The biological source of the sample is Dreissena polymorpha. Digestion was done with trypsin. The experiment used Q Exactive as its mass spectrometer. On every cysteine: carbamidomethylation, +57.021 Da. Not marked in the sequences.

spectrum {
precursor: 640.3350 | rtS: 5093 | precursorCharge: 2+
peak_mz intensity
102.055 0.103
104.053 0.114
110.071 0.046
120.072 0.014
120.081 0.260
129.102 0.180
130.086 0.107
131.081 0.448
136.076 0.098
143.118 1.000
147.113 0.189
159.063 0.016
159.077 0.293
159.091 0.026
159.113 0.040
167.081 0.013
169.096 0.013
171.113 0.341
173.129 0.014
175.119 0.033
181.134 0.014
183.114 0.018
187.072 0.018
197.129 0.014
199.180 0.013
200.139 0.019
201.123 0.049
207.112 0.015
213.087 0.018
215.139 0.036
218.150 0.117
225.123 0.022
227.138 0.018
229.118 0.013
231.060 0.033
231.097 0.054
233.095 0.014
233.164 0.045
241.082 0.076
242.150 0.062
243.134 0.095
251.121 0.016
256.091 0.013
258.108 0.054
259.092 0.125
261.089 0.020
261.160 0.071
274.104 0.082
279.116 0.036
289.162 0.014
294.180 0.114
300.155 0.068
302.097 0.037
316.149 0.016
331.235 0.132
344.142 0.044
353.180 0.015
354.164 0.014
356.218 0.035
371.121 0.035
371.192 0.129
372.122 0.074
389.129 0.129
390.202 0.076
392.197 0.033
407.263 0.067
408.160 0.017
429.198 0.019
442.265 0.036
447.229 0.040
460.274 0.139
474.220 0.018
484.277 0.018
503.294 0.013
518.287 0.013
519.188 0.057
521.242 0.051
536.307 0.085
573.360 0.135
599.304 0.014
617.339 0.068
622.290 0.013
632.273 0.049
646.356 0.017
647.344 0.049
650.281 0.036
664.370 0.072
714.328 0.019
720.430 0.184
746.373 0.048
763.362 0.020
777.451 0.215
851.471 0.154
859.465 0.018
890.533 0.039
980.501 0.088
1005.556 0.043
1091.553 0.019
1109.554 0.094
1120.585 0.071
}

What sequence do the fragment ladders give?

For precursor m/z 640.3350 and charge 2+: neutral mass 1278.655 Da.

Here is the y series, read from the C-terminus and starting from water plus a proton (19.018):
y1 147.113: +128.095 = K
y2 218.150: +71.037 = A
y3 331.235: +113.085 = L/I
y4 460.274: +129.039 = E
y5 573.360: +113.086 = L/I
y6 720.430: +147.070 = F
y7 851.471: +131.041 = M
y9 1109.554: +258.083 = maybe E + E
Whole peptide (MH+) minus the last y ion: 170.11 = tentatively A + V, or G + L/I, order unknown

Start at 1.007 (a proton) and follow the b series from the N-terminus:
b2 171.113: +170.106 = tentatively A + V, or G + L/I, order unknown
b3 300.155: +129.042 = E
b4 429.198: +129.043 = E

Result: [170.106]EEMFLELAK, incomplete where a mass is shown. Read L as L or I.

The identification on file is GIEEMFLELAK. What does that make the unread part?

170.106: GI, 170.106 by calculation
The peptide's calculated mass is 1278.653 Da.

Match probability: 0.99
Marked peaks:
  102.055 imm(E)
  104.053 imm(M)
  120.081 imm(F)
  129.102 y1-H2O
  130.086 y1-NH3
  143.118 a2
  147.113 y1
  171.113 b2
  200.139 y2-H2O
  201.123 y2-NH3
  215.139 internal IE-CO
  218.150 y2
  225.123 internal IE-H2O
  231.097 internal EE-CO
  233.095 internal EM-CO
  233.164 internal FL-CO
  241.082 internal EE-H2O
  243.134 internal IE
  251.121 internal MF-CO
  259.092 internal EE
  261.089 internal EM
  261.160 internal FL
  279.116 internal MF
  300.155 b3
  331.235 y3
  356.218 internal LEL
  390.202 internal FLE
  392.197 internal MFL
  408.160 internal EMF
  429.198 b4
  442.265 y4-H2O
  460.274 y4
  521.242 internal EMFL
  573.360 y5
  720.430 y6
  851.471 y7
  1091.553 y9-H2O
  1109.554 y9